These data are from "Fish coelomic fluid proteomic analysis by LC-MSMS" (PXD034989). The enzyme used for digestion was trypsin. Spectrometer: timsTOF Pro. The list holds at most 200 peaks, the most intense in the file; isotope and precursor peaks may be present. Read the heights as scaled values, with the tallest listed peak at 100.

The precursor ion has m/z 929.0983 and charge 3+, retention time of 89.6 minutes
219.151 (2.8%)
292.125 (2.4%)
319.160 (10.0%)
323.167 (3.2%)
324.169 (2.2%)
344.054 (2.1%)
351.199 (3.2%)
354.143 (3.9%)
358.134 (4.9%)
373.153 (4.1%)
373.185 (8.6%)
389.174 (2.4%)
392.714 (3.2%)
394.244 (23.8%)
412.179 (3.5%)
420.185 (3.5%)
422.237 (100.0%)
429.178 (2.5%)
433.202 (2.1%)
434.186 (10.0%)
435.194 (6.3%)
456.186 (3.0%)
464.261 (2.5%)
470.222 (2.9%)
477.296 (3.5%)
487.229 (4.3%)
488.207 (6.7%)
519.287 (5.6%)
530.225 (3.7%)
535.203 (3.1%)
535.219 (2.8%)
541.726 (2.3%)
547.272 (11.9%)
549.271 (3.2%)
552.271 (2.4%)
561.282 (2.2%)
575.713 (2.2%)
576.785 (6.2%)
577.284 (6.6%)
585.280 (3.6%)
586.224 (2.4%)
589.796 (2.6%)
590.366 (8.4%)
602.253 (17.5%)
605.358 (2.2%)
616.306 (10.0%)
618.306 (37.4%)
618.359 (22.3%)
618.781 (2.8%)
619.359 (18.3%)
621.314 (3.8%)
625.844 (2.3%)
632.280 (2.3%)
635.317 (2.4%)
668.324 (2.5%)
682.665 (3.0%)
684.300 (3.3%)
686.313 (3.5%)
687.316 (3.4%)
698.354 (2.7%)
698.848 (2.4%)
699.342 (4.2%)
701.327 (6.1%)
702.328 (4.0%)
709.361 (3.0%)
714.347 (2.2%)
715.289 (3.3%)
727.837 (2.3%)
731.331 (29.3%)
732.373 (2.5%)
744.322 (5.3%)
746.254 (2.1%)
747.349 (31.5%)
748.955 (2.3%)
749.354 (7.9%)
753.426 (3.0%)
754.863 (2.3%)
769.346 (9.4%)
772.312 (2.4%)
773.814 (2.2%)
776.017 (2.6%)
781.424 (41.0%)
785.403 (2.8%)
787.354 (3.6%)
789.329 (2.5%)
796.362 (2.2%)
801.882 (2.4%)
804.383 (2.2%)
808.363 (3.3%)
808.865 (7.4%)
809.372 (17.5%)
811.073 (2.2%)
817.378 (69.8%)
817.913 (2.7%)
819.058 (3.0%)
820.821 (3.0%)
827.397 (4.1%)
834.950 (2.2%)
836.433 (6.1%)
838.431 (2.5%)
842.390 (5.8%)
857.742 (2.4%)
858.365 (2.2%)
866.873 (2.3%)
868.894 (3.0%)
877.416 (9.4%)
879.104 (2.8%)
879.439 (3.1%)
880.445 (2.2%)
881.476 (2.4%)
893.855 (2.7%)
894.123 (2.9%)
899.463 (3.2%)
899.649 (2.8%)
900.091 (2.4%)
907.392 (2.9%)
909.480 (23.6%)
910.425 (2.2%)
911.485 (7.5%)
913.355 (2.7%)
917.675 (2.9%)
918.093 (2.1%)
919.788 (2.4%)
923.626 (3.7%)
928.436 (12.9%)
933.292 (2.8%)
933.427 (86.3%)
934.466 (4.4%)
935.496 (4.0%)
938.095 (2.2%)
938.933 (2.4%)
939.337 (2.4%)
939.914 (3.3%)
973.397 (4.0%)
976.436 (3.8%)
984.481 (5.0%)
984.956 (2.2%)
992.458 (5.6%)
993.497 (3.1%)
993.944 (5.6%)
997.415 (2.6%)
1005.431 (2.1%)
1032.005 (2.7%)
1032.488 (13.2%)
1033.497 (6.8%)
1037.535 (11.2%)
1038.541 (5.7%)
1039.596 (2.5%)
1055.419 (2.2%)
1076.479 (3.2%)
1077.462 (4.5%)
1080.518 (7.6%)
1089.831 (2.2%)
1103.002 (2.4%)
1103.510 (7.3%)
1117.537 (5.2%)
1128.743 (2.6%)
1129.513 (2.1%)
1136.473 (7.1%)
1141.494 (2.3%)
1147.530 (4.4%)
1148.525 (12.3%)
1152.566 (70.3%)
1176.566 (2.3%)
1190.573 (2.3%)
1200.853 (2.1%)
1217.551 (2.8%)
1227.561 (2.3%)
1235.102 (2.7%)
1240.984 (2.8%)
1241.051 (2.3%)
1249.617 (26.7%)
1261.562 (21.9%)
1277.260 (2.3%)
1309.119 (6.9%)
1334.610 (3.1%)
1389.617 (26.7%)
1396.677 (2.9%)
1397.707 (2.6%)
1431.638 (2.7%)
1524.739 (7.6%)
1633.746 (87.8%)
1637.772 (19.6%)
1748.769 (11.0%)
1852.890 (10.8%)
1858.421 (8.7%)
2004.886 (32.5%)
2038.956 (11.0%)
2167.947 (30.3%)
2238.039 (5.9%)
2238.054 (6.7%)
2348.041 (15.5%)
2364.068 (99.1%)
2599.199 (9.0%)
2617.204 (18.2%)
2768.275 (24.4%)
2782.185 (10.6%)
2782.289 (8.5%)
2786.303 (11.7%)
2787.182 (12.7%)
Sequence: APPGVPVYQQDPFQNDVWEALDGDK - strong, 90%
Chemical formula: C126H181N31O41; Monoisotopic mass: 2784.3031 Da; Precursor mass error: -10.8 ppm; Intensity explained: 65%; Bond coverage: 20 of 24; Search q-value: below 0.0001; From protein: Selenoprotein P N-terminal domain-containing protein (selenop2, A0A8C9ZNP5); Position in protein: 21-45; Precursor neutral mass: 2784.273 Da
Ions assigned: {"319.160": "y3 +GDK", "434.186": "y4 +D", "547.272": "y5 +L", "618.306": "y6 +A", "747.349": "y7 +E", "933.427": "y8 +W", "1032.488": "y9 +V", "1147.530": "y10 +D", "1261.562": "y11 +N", "1389.617": "y12 +Q", "1633.746": "y14 +PF", "817.378": "y14(2+)", "1748.769": "y15 +D", "2004.886": "y17 +QQ", "2167.947": "y18 +Y", "2364.068": "y20 +PV", "2617.204": "y23 +PGV", "1309.119": "y23(2+)", "323.167": "b4", "422.237": "b5 +V", "519.287": "b6 +P", "618.359": "b7 +V", "781.424": "b8 +Y", "909.480": "b9 +Q", "1037.535": "b10 +Q", "1152.566": "b11 +D", "1249.617": "b12 +P", "1396.677": "b13 +F", "1524.739": "b14 +Q", "1852.890": "b17 +NDV", "2038.956": "b18 +W", "1129.513": "y10-H2O", "686.313": "y12-H2O(2+)", "808.363": "y14-H2O(2+)", "808.865": "y14-NH3(2+)", "993.944": "y17-H2O(2+)", "2599.199": "y23-H2O", "394.244": "a5", "590.366": "a7", "753.426": "a8", "351.199": "internal PPGV", "358.134": "internal QND", "373.185": "internal PFQ", "420.185": "internal YQQ", "487.229": "internal PFQN", "530.225": "internal DVWE", "602.253": "internal PFQND", "616.306": "internal PVYQQ", "701.327": "internal PFQNDV", "731.331": "internal PVYQQD", "619.359": "b7 isotope", "702.328": "internal PFQNDV isotope", "1033.497": "y9 isotope", "1038.541": "b10 isotope"}